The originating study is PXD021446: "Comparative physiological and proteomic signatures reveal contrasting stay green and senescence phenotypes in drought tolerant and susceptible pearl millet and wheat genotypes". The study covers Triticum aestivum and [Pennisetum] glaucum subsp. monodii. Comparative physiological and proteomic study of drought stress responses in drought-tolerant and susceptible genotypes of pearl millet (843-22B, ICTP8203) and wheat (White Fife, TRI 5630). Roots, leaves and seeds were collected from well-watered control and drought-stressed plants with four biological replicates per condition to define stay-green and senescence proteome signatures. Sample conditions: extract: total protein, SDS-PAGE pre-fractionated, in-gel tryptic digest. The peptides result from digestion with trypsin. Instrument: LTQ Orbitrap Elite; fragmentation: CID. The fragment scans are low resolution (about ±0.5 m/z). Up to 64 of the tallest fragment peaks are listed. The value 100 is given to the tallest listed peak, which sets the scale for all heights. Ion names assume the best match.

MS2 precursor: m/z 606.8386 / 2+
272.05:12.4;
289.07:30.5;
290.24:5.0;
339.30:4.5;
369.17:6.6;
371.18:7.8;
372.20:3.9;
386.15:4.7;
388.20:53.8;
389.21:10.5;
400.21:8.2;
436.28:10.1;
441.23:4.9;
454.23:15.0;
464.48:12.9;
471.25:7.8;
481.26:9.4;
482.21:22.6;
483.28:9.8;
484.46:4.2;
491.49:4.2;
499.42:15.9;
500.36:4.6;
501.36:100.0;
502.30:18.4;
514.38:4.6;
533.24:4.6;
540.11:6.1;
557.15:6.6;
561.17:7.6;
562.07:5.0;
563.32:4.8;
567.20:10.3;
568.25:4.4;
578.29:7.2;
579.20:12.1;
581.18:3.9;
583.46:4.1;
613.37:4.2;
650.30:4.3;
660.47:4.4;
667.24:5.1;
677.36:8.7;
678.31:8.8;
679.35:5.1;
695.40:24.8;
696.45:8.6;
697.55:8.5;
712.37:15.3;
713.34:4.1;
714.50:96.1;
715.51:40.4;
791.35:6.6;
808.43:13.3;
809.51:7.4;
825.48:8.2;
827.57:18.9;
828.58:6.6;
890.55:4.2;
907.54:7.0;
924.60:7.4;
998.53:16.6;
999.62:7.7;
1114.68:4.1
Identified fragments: y2 at 289.07 | y3 at 388.20 | y4 at 501.36 | y6 at 714.50 | y7 at 827.57 | y9 at 998.53 | b3 at 272.05 | b4 at 386.15 | b5 at 499.42 | b6 at 613.37 | b7 at 712.37 | b8 at 825.48 | y3-NH3 at 371.18 | y5-NH3 at 583.46 | b4-NH3 at 369.17 | b5-H2O at 481.26 | b5-NH3 at 482.21 | b7-NH3 at 695.40 | b8-NH3 at 808.43 | b9-NH3 at 907.54 | y3 isotope at 389.21 | b5 isotope at 500.36 | y4 isotope at 502.30 | b7-NH3 isotope at 696.45 | b7 isotope at 713.34 | y6 isotope at 715.51 | y7 isotope at 828.58 | y9 isotope at 999.62
Proposed sequence: VDGNLNVLVNR
How sure: 99%
Other candidates: none
Mods: none; Elemental formula: C51H89N17O17; Precursor mass error: +0.3 ppm; Bonds covered: 8 of 10; Neutral mass: 1211.663 Da; Residues the ladder does not order: V1-D2, N10-R11